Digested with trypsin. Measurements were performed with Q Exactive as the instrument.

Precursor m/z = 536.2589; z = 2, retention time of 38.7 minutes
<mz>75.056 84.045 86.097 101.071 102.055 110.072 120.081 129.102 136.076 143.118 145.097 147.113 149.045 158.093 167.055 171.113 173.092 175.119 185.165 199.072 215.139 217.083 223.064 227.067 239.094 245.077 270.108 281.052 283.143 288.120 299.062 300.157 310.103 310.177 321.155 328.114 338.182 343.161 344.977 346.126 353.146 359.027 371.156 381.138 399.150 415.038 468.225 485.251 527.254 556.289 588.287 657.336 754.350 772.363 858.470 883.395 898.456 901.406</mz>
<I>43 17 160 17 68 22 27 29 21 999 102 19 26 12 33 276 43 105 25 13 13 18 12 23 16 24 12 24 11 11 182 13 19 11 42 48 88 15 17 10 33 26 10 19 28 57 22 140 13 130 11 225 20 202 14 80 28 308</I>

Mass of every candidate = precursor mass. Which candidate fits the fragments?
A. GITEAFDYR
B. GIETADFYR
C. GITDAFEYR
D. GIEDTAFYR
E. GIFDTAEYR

Option D.

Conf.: firm
Peak assignments: 84.05 Imm-E-H2O; 86.10 Imm-L/I; 102.06 Imm-E; 120.08 Imm-F; 136.08 Imm-Y; 143.12 a2; 145.10 TA-CO internal; 158.09 y1-NH3; 171.11 b2; 173.09 TA internal; 175.12 y1; 199.07 DT-H2O internal; 217.08 DT internal; 227.07 ED-H2O internal; 245.08 ED internal; 270.11 DTA-H2O internal; 288.12 DTA internal; 300.16 b3; 321.16 y2-NH3; 328.11 EDT-H2O internal; 338.18 y2; 346.13 EDT internal; 468.23 y3-NH3; 485.25 y3; 527.25 p-H2O++; 556.29 y4; 657.34 y5; 754.35 y6-H2O; 772.36 y6; 883.40 y7-H2O; 901.41 y7